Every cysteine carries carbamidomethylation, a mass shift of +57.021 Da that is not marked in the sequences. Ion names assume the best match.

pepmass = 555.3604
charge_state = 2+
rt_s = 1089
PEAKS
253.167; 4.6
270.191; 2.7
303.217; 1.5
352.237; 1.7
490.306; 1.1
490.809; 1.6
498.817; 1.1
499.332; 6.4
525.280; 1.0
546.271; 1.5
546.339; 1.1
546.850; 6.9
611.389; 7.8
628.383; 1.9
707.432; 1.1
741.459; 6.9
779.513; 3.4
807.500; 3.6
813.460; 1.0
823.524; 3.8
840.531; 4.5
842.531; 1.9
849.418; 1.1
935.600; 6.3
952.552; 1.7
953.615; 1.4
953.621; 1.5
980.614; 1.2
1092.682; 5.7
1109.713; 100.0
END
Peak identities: 303.217 -> y2 +KR | 499.332 -> y4 +PV | 628.383 -> y5 +E | 741.459 -> y6 +I | 840.531 -> y7 +V | 498.817 -> y8^2 +R | 270.191 -> b2 +IR | 611.389 -> b5 +VIE | 807.500 -> b7 +PV | 935.600 -> b8 +K | 490.306 -> y8-NH3^2 | 253.167 -> b2-NH3 | 352.237 -> b3-NH3 | 779.513 -> a7 | 546.850 -> p-NH3^2 | 1109.713 -> p
Hits:
1. IRVIEPVKR (99%)
Modifications: none
Formula: C50H92N16O12
Monoisotopic mass: 1108.7081 Da
Precursor mass error: -1.6 ppm
Cleavages seen: 7 of 8
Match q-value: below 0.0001
Protein: Tryptophanase (tnaA, Q8XB34)
Measured neutral mass: 1108.706 Da

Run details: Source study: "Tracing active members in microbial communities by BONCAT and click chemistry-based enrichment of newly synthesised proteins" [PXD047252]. Organisms in this study: Saccharomyces cerevisiae and Escherichia coli str. K-12 substr. W3110. The sample: extract: newly synthesised protein eluate (amino acid-blocked streptavidin beads). The enzyme used for digestion was trypsin. Instrument of acquisition: Bruker Daltonics timsTOF series.